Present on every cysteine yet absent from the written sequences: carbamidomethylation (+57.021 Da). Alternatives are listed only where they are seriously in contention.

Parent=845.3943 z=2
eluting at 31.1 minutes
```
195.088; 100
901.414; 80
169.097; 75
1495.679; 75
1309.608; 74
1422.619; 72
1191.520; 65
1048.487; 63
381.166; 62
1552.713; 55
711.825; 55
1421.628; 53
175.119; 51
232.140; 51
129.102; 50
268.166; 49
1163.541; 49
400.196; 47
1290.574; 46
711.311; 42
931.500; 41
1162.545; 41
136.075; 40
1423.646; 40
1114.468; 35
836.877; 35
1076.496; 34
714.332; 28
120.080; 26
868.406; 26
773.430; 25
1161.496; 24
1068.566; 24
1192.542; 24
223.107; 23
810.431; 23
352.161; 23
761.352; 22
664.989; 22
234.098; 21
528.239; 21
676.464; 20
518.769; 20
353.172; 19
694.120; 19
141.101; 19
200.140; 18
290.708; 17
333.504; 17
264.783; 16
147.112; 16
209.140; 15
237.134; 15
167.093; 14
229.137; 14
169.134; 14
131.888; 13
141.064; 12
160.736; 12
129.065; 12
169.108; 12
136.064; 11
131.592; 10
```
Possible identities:
- HGWFNFGPNASHYR - 90%
Modifications: none | Monoisotopic mass: 1688.7597 Da | Intensity explained: 37% | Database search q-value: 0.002 | Protein match: Butyryl-CoA:acetate CoA-transferase (HMP0721_2252, E6MJR7) | Protein positions: 130-143 | Taxon: Pseudoramibacter alactolyticus | Residues the ladder does not order: G7-Y13
Peak identities:
```
195.088; 100 (b2)
901.414; 80 (y8)
169.097; 75 (?)
1495.679; 75 (y12)
1309.608; 74 (y11)
1422.619; 72 (?)
1191.520; 65 (?)
1048.487; 63 (y9)
381.166; 62 (b3)
1552.713; 55 (y13)
711.825; 55 (?)
1421.628; 53 (?)
175.119; 51 (y1)
232.140; 51 (?)
129.102; 50 (?)
268.166; 49 (?)
1163.541; 49 (y10 M+1)
400.196; 47 (?)
1290.574; 46 (?)
711.311; 42 (?)
931.500; 41 (?)
1162.545; 41 (y10)
136.075; 40 (immonium Y)
1423.646; 40 (?)
1114.468; 35 (?)
836.877; 35 (p-NH3 2+)
1076.496; 34 (?)
714.332; 28 (?)
120.080; 26 (immonium F)
868.406; 26 (?)
773.430; 25 (?)
1161.496; 24 (?)
1068.566; 24 (?)
1192.542; 24 (?)
223.107; 23 (?)
810.431; 23 (?)
352.161; 23 (?)
761.352; 22 (?)
664.989; 22 (?)
234.098; 21 (?)
528.239; 21 (b4)
676.464; 20 (?)
518.769; 20 (?)
353.172; 19 (a3)
694.120; 19 (?)
141.101; 19 (?)
200.140; 18 (?)
290.708; 17 (?)
333.504; 17 (?)
264.783; 16 (?)
147.112; 16 (?)
209.140; 15 (?)
237.134; 15 (?)
167.093; 14 (a2)
229.137; 14 (?)
169.134; 14 (?)
131.888; 13 (?)
141.064; 12 (?)
160.736; 12 (?)
129.065; 12 (?)
169.108; 12 (?)
136.064; 11 (?)
131.592; 10 (?)
```

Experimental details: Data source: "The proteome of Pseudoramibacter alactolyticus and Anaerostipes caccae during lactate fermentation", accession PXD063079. The study covers Anaerostipes caccae and Pseudoramibacter alactolyticus. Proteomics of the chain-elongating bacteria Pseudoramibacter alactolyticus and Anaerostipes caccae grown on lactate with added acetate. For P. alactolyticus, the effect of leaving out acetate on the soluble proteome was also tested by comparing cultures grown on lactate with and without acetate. Sample conditions: material: cells; time: mid-exponential phase. The proteins had been digested by trypsin. Spectra were acquired by HCD fragmentation; the instrument was Q Exactive.